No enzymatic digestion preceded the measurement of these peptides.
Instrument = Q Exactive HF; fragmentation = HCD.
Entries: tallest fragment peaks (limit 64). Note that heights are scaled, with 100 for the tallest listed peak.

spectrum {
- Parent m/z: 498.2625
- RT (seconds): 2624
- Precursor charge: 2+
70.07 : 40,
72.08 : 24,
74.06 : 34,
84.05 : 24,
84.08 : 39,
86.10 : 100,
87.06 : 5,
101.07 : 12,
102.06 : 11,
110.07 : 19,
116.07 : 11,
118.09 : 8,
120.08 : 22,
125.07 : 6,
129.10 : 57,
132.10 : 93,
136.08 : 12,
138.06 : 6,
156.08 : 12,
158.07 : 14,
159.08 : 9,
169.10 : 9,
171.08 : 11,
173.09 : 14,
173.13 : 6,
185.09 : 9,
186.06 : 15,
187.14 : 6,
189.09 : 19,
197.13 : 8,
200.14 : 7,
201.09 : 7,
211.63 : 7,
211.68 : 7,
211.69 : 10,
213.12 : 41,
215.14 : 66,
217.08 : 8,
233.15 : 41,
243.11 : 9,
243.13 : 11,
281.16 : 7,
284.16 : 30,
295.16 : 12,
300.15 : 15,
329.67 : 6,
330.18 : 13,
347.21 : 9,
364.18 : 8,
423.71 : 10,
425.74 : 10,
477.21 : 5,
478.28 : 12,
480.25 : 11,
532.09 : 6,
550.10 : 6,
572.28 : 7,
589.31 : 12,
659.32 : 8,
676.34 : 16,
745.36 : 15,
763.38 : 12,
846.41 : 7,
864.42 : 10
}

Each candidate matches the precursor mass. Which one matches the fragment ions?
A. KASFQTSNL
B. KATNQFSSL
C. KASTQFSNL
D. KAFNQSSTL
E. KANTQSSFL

D, sequence KAFNQSSTL. Matched b and y ion counts: 3 for A, 3 for B, 4 for C, 9 for D and 3 for E.

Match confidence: almost certain
Fragment annotation:
132.10: y1
233.15: y2
200.14: b2
347.21: b3
589.31: b5
295.16: b5^2
676.34: b6
763.38: b7
864.42: b8
215.14: y2-H2O
330.18: b3-NH3
572.28: b5-NH3
659.32: b6-NH3
329.67: b6-H2O^2
745.36: b7-H2O
846.41: b8-H2O
423.71: b8-H2O^2
171.08: int. ST-H2O
189.09: int. ST
243.11: int. NQ
477.21: int. FNQS
74.06: immonium T
84.05: immonium Q-NH3
84.08: immonium K-NH3
86.10: immonium L/I
87.06: immonium N
101.07: immonium Q
120.08: immonium F